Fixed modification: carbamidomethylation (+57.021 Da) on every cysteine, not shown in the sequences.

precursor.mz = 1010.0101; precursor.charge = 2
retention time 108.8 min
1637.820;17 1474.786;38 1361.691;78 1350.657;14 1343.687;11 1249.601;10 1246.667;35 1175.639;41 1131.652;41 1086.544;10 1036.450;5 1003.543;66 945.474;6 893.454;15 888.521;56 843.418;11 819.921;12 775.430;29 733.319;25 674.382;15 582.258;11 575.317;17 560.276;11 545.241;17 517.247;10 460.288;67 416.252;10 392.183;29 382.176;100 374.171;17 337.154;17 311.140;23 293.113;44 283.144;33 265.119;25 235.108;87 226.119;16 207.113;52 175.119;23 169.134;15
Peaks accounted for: 175.119 is y1 +R | 460.288 is y4 +ITA | 575.317 is y5 +D | 674.382 is y6 +V | 775.430 is y7 +T | 888.521 is y8 +L | 1003.543 is y9 +D | 1131.652 is y10 +K | 1246.667 is y11 +D | 1361.691 is y12 +D | 1474.786 is y13 +I | 1637.820 is y14 +Y | 235.108 is b2 +SF | 382.176 is b3 +F | 545.241 is b4 +Y | 1343.687 is y12-H2O | 207.113 is a2 | 517.247 is a4 | 283.144 is internal-FY-CO | 311.140 is internal-FY | 392.183 is internal-YID
ID: SFFYIDDKDLTVDITAR (99%)
PTMs: none
Molecular formula: C92H139N21O30
Monoisotopic mass: 2017.9997 Da
Precursor error: +3.0 ppm
Backbone bonds with an ion: 13 of 16
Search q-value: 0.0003
Species: Salmo salar
Observed mass: 2018.006 Da
Order not fixed by the main ion series: S1-F2, I14-A16

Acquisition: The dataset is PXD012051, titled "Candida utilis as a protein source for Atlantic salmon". Sample organism: Salmo salar. Sample details: material: blood plasma. Digestion: trypsin. Instrument: Q Exactive.